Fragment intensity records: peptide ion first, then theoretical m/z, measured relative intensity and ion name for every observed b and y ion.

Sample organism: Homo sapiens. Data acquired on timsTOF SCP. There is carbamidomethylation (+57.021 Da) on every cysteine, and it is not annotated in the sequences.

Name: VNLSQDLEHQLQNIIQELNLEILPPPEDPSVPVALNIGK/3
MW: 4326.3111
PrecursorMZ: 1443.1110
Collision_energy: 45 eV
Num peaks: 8
431.261 40 y4
615.382 45 y6
811.504 47 y8
815.446 69 y16²⁺
1058.555 100 b18²⁺
1094.657 49 y11
1172.119 8 b20²⁺
1349.724 52 b23²⁺

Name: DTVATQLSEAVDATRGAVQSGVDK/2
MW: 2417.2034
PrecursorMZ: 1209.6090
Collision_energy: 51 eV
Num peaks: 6
262.140 100 y2
316.150 95 b3
505.262 65 y5
633.320 32 y6
732.389 88 y7
1188.633 26 y12

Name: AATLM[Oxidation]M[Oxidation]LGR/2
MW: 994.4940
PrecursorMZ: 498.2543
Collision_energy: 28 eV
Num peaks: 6
345.224 81 y3
492.260 100 y4
639.295 56 y5
651.284 48 b6
752.379 63 y6
853.427 56 y7

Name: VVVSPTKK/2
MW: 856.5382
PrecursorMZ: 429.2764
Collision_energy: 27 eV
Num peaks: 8
275.208 32 y2
376.255 15 y3
385.245 33 b4
473.308 32 y4
560.340 33 y5
659.409 100 y6
711.440 16 b7
758.477 31 y7

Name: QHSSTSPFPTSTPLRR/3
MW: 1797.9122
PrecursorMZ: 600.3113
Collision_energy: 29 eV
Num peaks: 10
353.157 41 b3
464.272 69 y8²⁺
579.265 97 b11²⁺
586.333 62 y10²⁺
629.849 45 y11²⁺
642.405 23 y5
680.373 41 y12²⁺
723.889 100 y13²⁺
767.405 31 y14²⁺
927.537 28 y8

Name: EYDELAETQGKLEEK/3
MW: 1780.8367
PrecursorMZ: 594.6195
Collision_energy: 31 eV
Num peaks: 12
293.113 38 b2
405.198 56 y3
466.756 63 y8²⁺
531.277 73 y9²⁺
566.796 100 y10²⁺
623.338 47 y11²⁺
703.398 21 y6
745.373 34 y13²⁺
826.904 40 y14²⁺
831.457 37 y7
932.505 44 y8
1061.547 43 y9